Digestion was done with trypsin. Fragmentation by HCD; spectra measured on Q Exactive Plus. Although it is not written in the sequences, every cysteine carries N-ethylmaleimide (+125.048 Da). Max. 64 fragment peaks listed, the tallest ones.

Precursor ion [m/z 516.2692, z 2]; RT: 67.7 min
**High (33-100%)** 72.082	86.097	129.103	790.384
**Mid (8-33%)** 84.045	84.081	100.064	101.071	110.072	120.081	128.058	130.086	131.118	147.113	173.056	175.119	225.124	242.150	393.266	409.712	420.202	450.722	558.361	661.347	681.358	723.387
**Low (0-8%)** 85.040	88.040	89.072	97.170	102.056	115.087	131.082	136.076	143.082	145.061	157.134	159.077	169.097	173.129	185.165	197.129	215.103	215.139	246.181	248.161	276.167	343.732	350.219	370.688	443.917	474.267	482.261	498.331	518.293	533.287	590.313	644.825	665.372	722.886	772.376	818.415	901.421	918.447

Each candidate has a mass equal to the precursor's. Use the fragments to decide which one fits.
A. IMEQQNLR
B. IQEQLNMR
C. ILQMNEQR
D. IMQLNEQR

Answer: B
For the b and y ions, the match counts are 2 for A, 7 for B, 2 for C and 2 for D.

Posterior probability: 99%
Ion assignments: imm. L/I = 86.097; y6 = 790.384; b2 = 242.150; y7-H2O++ = 450.722; y1 = 175.119; b2-NH3 = 225.124; y3 = 420.202; imm. E-H2O = 84.045; imm. Q = 101.071; y5 = 661.347; y7-NH3 = 901.421; y4 = 533.287; y7 = 918.447; imm. E = 102.056; y6-H2O = 772.376